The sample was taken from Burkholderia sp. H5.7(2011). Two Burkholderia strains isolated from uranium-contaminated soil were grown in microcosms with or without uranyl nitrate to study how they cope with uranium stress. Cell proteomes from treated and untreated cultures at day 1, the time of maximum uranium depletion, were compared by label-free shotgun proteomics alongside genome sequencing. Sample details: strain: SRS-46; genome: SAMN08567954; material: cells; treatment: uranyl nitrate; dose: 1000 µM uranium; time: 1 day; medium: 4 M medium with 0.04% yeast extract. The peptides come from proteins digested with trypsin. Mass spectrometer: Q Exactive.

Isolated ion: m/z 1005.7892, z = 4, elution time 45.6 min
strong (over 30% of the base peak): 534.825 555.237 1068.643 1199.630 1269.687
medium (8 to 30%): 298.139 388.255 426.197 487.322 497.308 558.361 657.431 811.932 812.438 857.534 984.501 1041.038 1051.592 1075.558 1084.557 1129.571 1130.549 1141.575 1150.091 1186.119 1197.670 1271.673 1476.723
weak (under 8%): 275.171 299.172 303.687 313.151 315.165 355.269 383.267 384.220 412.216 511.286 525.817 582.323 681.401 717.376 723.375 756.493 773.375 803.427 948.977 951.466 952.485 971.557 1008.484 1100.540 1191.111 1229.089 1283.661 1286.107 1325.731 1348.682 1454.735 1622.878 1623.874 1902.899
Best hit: VVAINPVGEKFDPHQHQAISMVPAEQEPNTVVAVLQK (0.99)
Mods: none; Calculated monoisotopic mass: 4019.0939 Da; Intensity explained: 85%; Observed mass: 4019.128 Da
Fragment matches: 275.17 = y2, 298.14 = int. PAE, 299.17 = int. AIN, 313.15 = int. PNT, 315.17 = int. GEK, 355.27 = a4, 383.27 = b4, 388.26 = y3, 412.22 = int. PNTV, 426.20 = int. PAEQ, 487.32 = y4, 497.31 = b5, 511.29 = int. PVGEK, 525.82 = y10-H2O^2, 534.83 = y10^2, 555.24 = int. PAEQE, 558.36 = y5, 582.32 = int. PNTVVA, 657.43 = y6, 723.38 = b20^3, 756.49 = y7, 803.43 = y15-NH3^2, 811.93 = y15^2, 812.44 = y15^2 13C, 857.53 = y8, 948.98 = b17^2, 984.50 = b18^2, 1041.04 = b19^2, 1068.64 = y10, 1075.56 = b20-H2O^2, 1084.56 = b20^2, 1141.58 = b21-NH3^2, 1150.09 = b21^2, 1186.12 = y22-H2O^2, 1191.11 = b22-NH3^2, 1197.67 = y11, 1199.63 = b22^2, 1269.69 = b12, 1283.66 = b24^2, 1325.73 = y12, 1476.72 = b27^2, 1622.88 = y15, 1623.87 = y15 13C